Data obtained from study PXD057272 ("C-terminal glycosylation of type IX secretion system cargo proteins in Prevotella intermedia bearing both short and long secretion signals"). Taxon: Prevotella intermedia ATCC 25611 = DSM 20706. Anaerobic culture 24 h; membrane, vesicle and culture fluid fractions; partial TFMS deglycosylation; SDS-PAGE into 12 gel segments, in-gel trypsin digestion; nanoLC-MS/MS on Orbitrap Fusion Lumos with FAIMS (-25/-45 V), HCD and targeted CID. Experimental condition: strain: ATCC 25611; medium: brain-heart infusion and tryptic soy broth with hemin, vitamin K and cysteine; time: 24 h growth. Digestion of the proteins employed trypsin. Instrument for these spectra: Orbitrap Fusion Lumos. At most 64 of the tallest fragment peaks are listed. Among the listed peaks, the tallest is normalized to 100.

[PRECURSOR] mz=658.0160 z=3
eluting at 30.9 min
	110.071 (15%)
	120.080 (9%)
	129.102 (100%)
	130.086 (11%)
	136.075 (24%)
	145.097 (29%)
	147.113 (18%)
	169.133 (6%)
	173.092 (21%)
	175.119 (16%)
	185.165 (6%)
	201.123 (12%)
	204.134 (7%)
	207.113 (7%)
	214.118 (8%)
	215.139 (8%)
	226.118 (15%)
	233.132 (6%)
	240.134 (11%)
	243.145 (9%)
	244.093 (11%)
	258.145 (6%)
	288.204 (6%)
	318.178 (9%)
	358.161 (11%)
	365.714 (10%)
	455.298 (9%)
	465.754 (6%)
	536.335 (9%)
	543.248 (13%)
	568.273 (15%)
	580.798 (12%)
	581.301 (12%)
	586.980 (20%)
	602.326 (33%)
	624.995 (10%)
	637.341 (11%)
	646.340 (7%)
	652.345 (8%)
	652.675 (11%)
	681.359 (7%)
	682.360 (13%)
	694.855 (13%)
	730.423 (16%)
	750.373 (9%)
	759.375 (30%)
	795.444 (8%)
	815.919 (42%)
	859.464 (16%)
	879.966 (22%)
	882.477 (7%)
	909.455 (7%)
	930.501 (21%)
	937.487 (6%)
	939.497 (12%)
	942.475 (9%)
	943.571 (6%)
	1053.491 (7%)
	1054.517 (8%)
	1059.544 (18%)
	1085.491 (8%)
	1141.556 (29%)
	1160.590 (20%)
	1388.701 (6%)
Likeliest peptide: VNKLEDITEAEKNEIAR
Posterior probability: 0.99
Molecular formula: C83H142N24O31; Theoretical neutral mass: 1971.0273 Da; Mass error: -0.6 ppm; Protein: Arginine--tRNA ligase (argS, A0A1P8JIZ4); Observed mass: 1971.026 Da
Ions assigned: 175.119 y1, 214.118 b2, 358.161 LED internal, 365.714 y6++, 455.298 b4, 465.754 y8++, 580.798 y10++, 581.301 y10++ isotope, 586.980 y15+++, 602.326 y5, 624.995 y16+++, 637.341 y11++, 652.345 precursor-NH3+++, 652.675 precursor-NH3+++ isotope, 681.359 b6-H2O, 694.855 y12++, 730.423 y6, 750.373 y13-H2O++, 759.375 y13++, 815.919 y14++, 859.464 y7, 879.966 y15++, 930.501 y8, 1059.544 y9, 1160.590 y10, 1388.701 y12